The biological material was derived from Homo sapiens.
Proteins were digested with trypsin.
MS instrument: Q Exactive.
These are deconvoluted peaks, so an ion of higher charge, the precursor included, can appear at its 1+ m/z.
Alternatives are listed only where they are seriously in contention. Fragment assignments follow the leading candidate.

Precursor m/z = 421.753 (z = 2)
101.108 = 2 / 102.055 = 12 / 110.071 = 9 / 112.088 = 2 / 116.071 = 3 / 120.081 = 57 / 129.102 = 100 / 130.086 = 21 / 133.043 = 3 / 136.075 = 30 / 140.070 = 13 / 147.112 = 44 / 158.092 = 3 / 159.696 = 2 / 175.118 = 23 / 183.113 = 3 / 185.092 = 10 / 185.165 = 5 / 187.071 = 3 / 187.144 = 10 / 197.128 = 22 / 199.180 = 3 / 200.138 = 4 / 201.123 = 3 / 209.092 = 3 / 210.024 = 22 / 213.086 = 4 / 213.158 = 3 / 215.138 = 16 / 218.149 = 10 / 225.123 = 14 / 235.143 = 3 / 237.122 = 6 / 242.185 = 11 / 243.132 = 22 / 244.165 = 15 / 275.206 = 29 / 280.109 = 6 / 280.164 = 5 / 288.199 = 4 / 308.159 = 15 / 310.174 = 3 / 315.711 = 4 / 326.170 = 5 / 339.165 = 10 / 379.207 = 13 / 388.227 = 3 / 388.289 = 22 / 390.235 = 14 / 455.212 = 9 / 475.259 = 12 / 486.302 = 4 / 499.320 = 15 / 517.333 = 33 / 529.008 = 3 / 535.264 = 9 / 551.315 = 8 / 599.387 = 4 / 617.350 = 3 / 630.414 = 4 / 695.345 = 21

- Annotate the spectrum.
  y1 +K 147.112
y2 +K 275.206
y3 +I 388.289
y4 +E 517.333
y5 +L 630.414
y5²⁺ 315.711
b2 +[-17.0265]-QT 213.086
b3 +L 326.170
b4 +E 455.212
y1-H2O 129.102
y1-NH3 130.086
y4-H2O 499.320
b3-H2O 308.159
a2 185.092
imm K 101.108
imm E 102.055

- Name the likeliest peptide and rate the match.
  [-17.0265]-QTLEIKK
ID confidence: 0.99

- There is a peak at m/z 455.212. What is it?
  m/z 455.212, ion b4, the first 4 residues (QTLE), charge 1+.

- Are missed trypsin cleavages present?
  1, after K6.

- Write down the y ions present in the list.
  y1, y2, y3, y4 and y5.

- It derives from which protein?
  Granzyme K (GZMK, P49863), residues 95 to 101; the same sequence is also encoded elsewhere (other genes: 1).